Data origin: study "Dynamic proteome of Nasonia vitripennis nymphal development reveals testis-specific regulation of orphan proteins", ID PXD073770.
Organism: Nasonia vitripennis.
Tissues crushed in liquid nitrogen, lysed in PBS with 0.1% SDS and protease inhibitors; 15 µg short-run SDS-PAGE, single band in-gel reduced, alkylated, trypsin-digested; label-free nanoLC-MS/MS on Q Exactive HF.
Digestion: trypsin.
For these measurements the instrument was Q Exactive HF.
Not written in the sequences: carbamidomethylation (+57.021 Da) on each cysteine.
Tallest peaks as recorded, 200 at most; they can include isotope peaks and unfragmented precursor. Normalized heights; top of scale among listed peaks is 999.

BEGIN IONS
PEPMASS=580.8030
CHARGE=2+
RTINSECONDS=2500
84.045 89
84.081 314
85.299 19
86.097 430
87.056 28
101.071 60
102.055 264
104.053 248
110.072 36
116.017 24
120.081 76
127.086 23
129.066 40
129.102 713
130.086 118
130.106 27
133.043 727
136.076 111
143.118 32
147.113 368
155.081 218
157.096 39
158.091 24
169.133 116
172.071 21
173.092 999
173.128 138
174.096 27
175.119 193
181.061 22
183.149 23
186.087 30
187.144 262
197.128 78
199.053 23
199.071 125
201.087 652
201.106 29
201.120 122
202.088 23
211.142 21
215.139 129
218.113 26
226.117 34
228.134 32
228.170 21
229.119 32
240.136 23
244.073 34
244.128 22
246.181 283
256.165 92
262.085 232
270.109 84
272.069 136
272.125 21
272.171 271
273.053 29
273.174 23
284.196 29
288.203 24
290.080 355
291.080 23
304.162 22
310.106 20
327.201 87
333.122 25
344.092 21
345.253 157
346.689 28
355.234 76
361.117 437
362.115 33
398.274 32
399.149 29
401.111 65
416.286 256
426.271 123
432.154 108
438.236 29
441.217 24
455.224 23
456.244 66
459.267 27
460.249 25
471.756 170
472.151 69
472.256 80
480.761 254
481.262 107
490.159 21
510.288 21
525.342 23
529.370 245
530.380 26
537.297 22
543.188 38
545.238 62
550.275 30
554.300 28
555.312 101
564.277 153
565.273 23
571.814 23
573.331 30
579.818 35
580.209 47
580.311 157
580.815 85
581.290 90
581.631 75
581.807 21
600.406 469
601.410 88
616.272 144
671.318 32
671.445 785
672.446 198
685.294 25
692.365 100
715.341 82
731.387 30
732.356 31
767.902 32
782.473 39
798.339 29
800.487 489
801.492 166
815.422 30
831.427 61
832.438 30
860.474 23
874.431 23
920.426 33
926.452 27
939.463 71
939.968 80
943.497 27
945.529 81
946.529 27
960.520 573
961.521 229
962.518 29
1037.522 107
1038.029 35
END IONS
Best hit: AECEAALAVVK (99%)
Mods: only the fixed ones; Elemental formula: C49H85N13O17S; Calculated mass: 1159.5907 Da; Precursor mass error: +0.6 ppm; Matched intensity: 67%; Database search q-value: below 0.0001; Neutral mass: 1159.591 Da; Stretches of unproven order: A1-E2
Fragment matches: 147.113 is y(1) | 246.181 is y(2) | 345.253 is y(3) | 416.286 is y(4) | 529.370 is y(5) | 600.406 is y(6) | 671.445 is y(7) | 800.487 is y(8) | 960.520 is y(9) | 480.761 is y(9) 2+ | 201.087 is b(2) | 361.117 is b(3) | 490.159 is b(4) | 129.102 is y(1)-H2O | 130.086 is y(1)-NH3 | 228.170 is y(2)-H2O | 398.274 is y(4)-H2O | 782.473 is y(8)-H2O | 943.497 is y(9)-NH3 | 471.756 is y(9)-H2O 2+ | 472.151 is b(4)-H2O | 543.188 is b(5)-H2O | 798.339 is b(8)-H2O | 173.092 is a(2) | 333.122 is a(3) | 256.165 is AAL internal | 262.085 is EC-CO internal | 272.069 is EC-H2O internal | 272.125 is EAA internal | 284.196 is LAV internal | 290.080 is EC internal | 327.201 is AALA internal | 355.234 is ALAV internal | 432.154 is CEAA internal | 84.045 is imm E-H2O | 84.081 is imm K-NH3 | 86.097 is imm L/I | 102.055 is imm E | 133.043 is imm C(cam) | 130.106 is y(1)-H2O isotope | 174.096 is a(2) isotope | 202.088 is b(2) isotope | 291.080 is EC internal isotope | 472.256 is y(9)-H2O 2+ isotope | 481.262 is y(9) 2+ isotope | 601.410 is y(6) isotope | 672.446 is y(7) isotope | 801.492 is y(8) isotope | 961.521 is y(9) isotope | 962.518 is y(9) 2nd isotope